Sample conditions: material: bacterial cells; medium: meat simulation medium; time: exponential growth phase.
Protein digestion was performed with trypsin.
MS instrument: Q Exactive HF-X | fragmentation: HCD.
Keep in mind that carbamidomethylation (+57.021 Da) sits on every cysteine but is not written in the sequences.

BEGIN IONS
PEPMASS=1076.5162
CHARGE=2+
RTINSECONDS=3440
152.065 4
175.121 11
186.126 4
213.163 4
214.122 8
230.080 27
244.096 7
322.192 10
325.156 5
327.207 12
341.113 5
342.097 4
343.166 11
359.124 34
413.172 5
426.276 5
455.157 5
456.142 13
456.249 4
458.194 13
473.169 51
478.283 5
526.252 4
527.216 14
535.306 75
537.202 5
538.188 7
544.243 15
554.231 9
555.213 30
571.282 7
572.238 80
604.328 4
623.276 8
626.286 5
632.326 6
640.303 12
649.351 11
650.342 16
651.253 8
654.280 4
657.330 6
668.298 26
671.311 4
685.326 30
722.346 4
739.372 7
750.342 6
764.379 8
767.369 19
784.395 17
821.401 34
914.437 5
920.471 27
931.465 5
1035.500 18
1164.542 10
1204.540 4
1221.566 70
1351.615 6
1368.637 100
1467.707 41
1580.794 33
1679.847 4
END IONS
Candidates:
1. NDENVLVFGEDVGNN(+0.98)GGVFR, probability 60%
2. NDENVLVFGEDVGN(+0.98)NGGVFR, probability 35%
Too few site-determining ions to place the modification firmly.
Taxon: Brochothrix thermosphacta | Precursor neutral mass: 2151.018 Da
Peak assignments (top candidate): y13+ = 1368.637 | b5+ = 572.238 | y5+ = 535.306 | y12+ = 1221.566 | b4+ = 473.169 | y14+ = 1467.707 | y8+ = 821.401 | b3+ = 359.124 | y15+ = 1580.794 | b6+ = 685.326 | b5-NH3+ = 555.213 | y9+ = 920.471 | b2+ = 230.080 | b6-NH3+ = 668.298 | b7-NH3+ = 767.369 | y10+ = 1035.500 | b7+ = 784.395 | a5+ = 544.243 | internal DENV = 458.194 | b4-NH3+ = 456.142 | internal NVL = 327.207 | internal ENV = 343.166 | y1+ = 175.121 | y2+ = 322.192 | y11+ = 1164.542 | b5-H2O+ = 554.231 | internal NV = 214.122 | y7+ = 764.379 | internal EN = 244.096 | y13-NH3+ = 1351.615 | a6+ = 657.330 | b4-H2O+ = 455.157 | b8+ = 931.465 | y4+ = 478.283 | internal NVLV = 426.276 | internal ENV-H2O = 325.156 | b8-NH3+ = 914.437 | b3-H2O+ = 341.113 | b3-NH3+ = 342.097 | internal ENVL = 456.249 | internal NV-CO = 186.126 | y16+ = 1679.847 | internal VL = 213.163 | y12-NH3+ = 1204.540